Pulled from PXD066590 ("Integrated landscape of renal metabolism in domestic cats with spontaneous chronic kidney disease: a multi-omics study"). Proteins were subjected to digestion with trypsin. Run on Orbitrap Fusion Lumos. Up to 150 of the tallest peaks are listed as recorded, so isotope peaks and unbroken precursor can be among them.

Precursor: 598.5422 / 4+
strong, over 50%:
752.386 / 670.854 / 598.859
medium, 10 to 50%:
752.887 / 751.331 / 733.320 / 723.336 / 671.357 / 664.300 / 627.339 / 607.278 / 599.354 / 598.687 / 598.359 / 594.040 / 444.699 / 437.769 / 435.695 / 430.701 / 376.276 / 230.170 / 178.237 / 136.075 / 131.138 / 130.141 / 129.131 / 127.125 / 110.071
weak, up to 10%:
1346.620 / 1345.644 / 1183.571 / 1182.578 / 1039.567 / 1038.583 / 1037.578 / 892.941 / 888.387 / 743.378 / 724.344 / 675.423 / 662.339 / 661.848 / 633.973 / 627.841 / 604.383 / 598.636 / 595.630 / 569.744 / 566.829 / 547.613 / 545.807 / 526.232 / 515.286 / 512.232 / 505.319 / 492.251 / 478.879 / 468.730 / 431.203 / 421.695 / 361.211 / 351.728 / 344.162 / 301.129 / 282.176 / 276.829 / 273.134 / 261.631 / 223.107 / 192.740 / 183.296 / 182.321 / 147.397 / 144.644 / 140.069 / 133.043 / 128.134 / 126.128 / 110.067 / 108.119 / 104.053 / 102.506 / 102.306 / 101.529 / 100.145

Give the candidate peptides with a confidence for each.
(+229.16)-MMN(+0.98)GSHYSYSENRVEK(+229.16)
Reliability: 99%

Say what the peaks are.
ion	m/z
y10^2	752.386
y9^2	670.854
H immonium	110.071
b5	751.331
tag reporter	131.138
b3	607.278
b6^2	444.699
cleaved tag	230.170
y10^2 M+1	752.887
y8^2	627.339
tag reporter	129.131
Y immonium	136.075
y9^2 M+1	671.357
a5	723.336
y1	376.276
tag reporter	127.125
b5-18	733.320
b4	664.300
b6-18^2	435.695
y5^2	437.769
precursor-18^4	594.040
tag reporter	130.141
y13^3	595.630
b2	492.251
b6	888.387
y7^2	545.807
b1	361.211
b8^2	569.744
tag reporter	126.128
y3	604.383
y2	505.319
y14^3	633.973
b7^2	526.232
y9-18^2	661.848
tag reporter	128.134
y10-18^2	743.378
y13^2	892.941
y9-17^2	662.339
y11^3	547.613
y8^2 M+1	627.841
a5 M+1	724.344
internal HY	301.129
internal HY-28	273.134
M immonium	104.053

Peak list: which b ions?
b1, b2, b3, b4, b5, b6, b7 and b8.